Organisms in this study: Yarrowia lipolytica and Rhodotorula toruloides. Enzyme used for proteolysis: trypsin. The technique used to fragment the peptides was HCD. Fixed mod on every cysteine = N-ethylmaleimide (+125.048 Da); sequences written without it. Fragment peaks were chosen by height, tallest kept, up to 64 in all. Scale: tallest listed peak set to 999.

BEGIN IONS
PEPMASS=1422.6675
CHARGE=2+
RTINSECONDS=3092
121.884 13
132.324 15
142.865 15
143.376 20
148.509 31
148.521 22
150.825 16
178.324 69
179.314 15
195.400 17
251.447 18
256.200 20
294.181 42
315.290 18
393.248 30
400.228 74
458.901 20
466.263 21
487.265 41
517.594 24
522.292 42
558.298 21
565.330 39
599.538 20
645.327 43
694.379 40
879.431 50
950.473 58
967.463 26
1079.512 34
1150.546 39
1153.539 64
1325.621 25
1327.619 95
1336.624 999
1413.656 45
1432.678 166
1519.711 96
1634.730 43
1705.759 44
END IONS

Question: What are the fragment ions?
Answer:
400.228 → y3
487.265 → y4
558.298 → y5
645.327 → y6
879.431 → y8
950.473 → y9
1079.512 → y10
1150.546 → y11
1432.678 → y14
1519.711 → y15
1634.730 → y16
1705.759 → y17
1336.624 → y26^2
466.263 → b5
565.330 → b6
694.379 → b7
1325.621 → b13
1327.619 → y26-H2O^2
1413.656 → precursor-H2O^2
294.181 → int PPV
393.248 → int PPVV
522.292 → int PPVVE

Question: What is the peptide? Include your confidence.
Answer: TAPPVVETESQADSPGQAEASFSASPQR (prob. 0.99)